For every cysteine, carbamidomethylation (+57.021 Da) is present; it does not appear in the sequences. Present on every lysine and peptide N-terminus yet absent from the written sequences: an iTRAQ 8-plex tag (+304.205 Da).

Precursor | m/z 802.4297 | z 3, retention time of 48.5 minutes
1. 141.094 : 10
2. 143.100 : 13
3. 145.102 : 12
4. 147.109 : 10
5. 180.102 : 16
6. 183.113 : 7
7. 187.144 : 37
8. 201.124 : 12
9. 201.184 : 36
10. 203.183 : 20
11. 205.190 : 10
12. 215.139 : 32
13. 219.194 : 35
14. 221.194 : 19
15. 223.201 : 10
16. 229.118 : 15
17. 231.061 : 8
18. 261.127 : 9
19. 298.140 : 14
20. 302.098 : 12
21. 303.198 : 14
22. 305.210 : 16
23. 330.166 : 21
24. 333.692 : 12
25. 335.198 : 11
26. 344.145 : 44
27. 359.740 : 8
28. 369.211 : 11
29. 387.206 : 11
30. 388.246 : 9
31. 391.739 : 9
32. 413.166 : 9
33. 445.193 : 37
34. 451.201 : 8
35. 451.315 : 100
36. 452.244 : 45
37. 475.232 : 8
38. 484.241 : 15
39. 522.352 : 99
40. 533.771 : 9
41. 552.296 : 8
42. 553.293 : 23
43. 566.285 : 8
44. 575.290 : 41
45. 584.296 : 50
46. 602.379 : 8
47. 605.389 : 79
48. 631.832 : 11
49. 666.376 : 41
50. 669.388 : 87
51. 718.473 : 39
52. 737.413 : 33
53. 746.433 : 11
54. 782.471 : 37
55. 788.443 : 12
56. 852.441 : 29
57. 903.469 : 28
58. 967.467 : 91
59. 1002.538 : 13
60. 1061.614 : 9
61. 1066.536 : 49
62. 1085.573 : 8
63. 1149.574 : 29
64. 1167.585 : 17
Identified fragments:
- y1, 451.315
- y2, 522.352
- y3, 669.388
- y3^2+, 335.198
- y4, 782.471
- y4^2+, 391.739
- b1, 452.244
- b2, 553.293
- b3, 666.376
- b4, 737.413
- b5, 852.441
- b6, 967.467
- b7, 1066.536
- b8, 1167.585
- y3-CH4SO, 605.389
- y3-CH4SO^2+, 303.198
- y4-CH4SO, 718.473
- y4-CH4SO^2+, 359.740
- y7-CH4SO, 1061.614
- b3-CH4SO, 602.379
- b5-CH4SO, 788.443
- b6-CH4SO, 903.469
- b7-CH4SO, 1002.538
- b8-H2O, 1149.574
- internal VT-H2O, 183.113
- internal TL-CO, 187.144
- internal VT, 201.124
- internal TL, 215.139
- internal LD, 229.118
- internal DD, 231.061
- internal IM[Oxidation], 261.127
- internal ADD, 302.098
- internal TLD, 330.166
- internal LDD, 344.145
- internal TLDD, 445.193
- intact tag, 305.210
Peptide matches:
- M[Oxidation]TLADDVTLDDLIM[Oxidation]AK, 99%
PTMs: oxidation on M1 and oxidation on M14
Molecular formula: C89[13C]14H177N23[15N]2O35S2
Monoisotopic mass: 2404.2691 Da
Explained intensity: 73%
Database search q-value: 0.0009
Observed mass: 2404.267 Da
Stretches of unproven order: L9-L12

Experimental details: The sample was sourced from Rattus rattus. Sample details: material: INS-1E insulinoma cells; strain: INS-1E. For digestion, trypsin was used. Instrument used: LTQ Orbitrap Velos. Fragmentation used: HCD.